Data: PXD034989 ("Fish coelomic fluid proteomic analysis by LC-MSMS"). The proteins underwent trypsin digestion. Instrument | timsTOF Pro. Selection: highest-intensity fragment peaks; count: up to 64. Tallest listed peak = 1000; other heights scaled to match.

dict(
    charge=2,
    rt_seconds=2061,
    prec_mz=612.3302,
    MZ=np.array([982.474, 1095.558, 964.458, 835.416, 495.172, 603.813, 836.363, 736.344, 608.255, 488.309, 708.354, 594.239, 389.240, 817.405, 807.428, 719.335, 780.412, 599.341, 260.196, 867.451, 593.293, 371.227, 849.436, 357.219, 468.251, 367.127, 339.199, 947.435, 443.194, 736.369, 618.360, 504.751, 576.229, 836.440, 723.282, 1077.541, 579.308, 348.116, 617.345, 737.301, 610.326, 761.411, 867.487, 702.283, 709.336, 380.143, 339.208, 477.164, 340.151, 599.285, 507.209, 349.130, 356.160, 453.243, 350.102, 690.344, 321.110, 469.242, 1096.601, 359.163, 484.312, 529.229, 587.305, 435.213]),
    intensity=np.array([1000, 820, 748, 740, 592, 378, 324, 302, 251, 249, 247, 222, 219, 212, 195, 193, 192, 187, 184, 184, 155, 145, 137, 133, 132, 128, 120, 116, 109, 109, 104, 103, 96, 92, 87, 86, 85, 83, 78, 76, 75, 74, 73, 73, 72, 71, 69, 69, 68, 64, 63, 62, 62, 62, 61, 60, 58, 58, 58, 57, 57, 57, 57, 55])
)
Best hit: KLDSYEVELK
Confidence in the match: secure
Could also be: none found
Mods: none
Monoisotopic mass: 1222.6445 Da
Mass error: +1.1 ppm
Share of listed intensity explained: 68%
Residues the ladder does not order: none
Fragment matches: y2+ 260.196; b3-H2O+ 339.199; b3+ 357.219; y3-H2O+ 371.227; internal SYE 380.143; y3+ 389.240; y4+ 488.309; internal DSYE 495.172; y5-H2O+ 599.341; precursor-NH3++ 603.813; y5+ 617.345; a6+ 708.354; b6-NH3+ 719.335; b6+ 736.344; y6+ 780.412; a7+ 807.428; b7-H2O+ 817.405; b7+ 835.416; y7-H2O+ 849.436; y7+ 867.451; b8-NH3+ 947.435; b8+ 964.458; y8+ 982.474; b9+ 1077.541; y9+ 1095.558